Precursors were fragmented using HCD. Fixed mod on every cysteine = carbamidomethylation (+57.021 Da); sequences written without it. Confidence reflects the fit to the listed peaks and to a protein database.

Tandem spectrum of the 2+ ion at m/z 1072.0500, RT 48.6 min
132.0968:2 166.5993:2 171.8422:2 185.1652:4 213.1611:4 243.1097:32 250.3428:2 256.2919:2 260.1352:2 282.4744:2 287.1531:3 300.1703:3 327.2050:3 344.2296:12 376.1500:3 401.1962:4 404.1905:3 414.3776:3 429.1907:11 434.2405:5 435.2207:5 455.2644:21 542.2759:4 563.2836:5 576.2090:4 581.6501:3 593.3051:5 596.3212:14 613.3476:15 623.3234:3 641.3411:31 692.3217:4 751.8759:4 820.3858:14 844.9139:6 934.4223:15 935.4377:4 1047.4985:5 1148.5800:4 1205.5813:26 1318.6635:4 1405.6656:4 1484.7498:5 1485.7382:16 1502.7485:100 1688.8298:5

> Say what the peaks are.
y4 = 435.2207, y6 = 563.2836, y7 = 692.3217, y9 = 820.3858, y10 = 934.4223, y11 = 1047.4985, y13 = 1205.5813, y14 = 1318.6635, y16 = 1502.7485, y16^2+ = 751.8759, y17 = 1688.8298, y17^2+ = 844.9139, b2 = 213.1611, b3 = 327.2050, b4 = 455.2644, b5 = 641.3411, y16-H2O = 1484.7498, y16-NH3 = 1485.7382, b5-H2O = 623.3234, a2 = 185.1652, a5 = 613.3476, internal-NQ = 243.1097, internal-NQW = 429.1907

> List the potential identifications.
- LVNQWPSLGTLNGAEGASNSK [confident, 99%]

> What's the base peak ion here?
The peak at m/z 1502.7485 comes from y16, that is, the last 16 residues (PSLGTLNGAEGASNSK), charge 1+.

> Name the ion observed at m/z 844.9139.
It is y17^2+ at m/z 844.9139: the last 17 residues (WPSLGTLNGAEGASNSK), charge 2+.

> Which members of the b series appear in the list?
b2, b3, b4 and b5.

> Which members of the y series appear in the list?
y4, y6, y7, y9, y10, y11, y13, y14, y16 and y17.